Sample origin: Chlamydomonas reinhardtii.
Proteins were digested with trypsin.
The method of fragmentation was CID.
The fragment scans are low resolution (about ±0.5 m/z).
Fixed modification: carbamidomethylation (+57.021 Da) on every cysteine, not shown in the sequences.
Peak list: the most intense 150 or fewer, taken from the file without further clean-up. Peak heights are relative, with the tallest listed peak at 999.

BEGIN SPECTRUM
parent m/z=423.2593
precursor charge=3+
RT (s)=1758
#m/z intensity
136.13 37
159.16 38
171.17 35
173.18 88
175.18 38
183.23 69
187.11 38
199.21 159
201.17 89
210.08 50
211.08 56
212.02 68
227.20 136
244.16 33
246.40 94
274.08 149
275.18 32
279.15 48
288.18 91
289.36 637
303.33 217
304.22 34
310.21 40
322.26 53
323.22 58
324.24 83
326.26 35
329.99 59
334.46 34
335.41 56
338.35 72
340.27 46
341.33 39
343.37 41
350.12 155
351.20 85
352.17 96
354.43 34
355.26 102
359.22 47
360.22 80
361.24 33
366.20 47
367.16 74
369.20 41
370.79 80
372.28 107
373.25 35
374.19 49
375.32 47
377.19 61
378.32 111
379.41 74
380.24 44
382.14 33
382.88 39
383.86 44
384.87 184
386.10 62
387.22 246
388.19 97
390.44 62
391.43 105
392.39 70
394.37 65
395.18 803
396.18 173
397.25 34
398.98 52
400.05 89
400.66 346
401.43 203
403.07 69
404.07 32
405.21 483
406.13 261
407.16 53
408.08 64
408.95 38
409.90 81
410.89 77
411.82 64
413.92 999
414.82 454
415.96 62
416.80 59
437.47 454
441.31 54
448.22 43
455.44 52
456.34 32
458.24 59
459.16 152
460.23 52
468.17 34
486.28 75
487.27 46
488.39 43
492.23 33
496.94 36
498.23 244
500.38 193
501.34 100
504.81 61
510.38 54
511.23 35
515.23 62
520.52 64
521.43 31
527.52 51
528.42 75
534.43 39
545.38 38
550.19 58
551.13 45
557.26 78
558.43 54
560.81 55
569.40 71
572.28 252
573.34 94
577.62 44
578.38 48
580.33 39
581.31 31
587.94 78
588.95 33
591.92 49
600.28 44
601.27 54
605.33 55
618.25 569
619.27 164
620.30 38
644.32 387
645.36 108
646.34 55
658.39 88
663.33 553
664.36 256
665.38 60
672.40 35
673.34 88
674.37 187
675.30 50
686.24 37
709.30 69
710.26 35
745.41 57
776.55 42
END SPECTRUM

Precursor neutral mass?
Applying (m/z − 1.00728) × 3 yields 1266.756 Da.

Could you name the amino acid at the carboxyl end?
It is arginine (R).

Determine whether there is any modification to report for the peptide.
Negative.

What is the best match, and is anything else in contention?
RTHPLYLVLR - 0.99

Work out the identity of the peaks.
395.18 b3, 663.33 y5, 437.47 y7^2+, 664.36 y5 M+1, 387.22 y3, 303.33 b5^2+, 500.38 y4, 384.87 b6^2+, 396.18 b3 M+1, 288.18 y2, 605.33 b5, 776.55 y6, 175.18 y1, 492.23 b4

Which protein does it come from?
THIF-type NAD/FAD binding fold domain-containing protein (CHLRE_09g408550v5, A0A2K3DFH6), residues 239 to 248.